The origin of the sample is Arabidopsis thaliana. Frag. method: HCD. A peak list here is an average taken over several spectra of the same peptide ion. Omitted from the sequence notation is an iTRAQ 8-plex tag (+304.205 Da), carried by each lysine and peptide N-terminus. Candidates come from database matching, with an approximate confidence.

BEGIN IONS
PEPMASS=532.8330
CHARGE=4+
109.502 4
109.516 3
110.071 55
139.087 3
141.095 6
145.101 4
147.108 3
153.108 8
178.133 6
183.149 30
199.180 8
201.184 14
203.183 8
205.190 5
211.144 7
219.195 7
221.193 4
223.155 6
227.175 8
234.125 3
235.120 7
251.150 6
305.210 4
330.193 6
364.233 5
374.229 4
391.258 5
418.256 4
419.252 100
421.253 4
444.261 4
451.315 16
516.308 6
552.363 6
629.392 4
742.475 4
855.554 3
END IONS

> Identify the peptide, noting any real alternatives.
1. NPILLLHPLGGFTK | 0.99

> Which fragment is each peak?
419.252 is b1 | 110.071 is immonium H | 183.149 is int(PI-CO) | 451.315 is y1 | 199.180 is int(IL-CO) | 227.175 is int(IL) | 211.144 is int(PI) | 235.120 is int(HP) | 516.308 is b2 | 552.363 is y2 | 251.150 is int(LH) | 223.155 is int(LH-CO) | 391.258 is a1 | 364.233 is int(LLH) | 629.392 is b3 | 305.210 is intact tag | 742.475 is b4 | 855.554 is b5

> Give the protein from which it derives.
ATP sulfurylase 1, chloroplastic (APS1, Q9LIK9), residues 274 to 287 (not unique: other genes encoding it, 1).

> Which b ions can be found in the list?
b1, b2, b3, b4 and b5.

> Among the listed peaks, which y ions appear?
y1 and y2.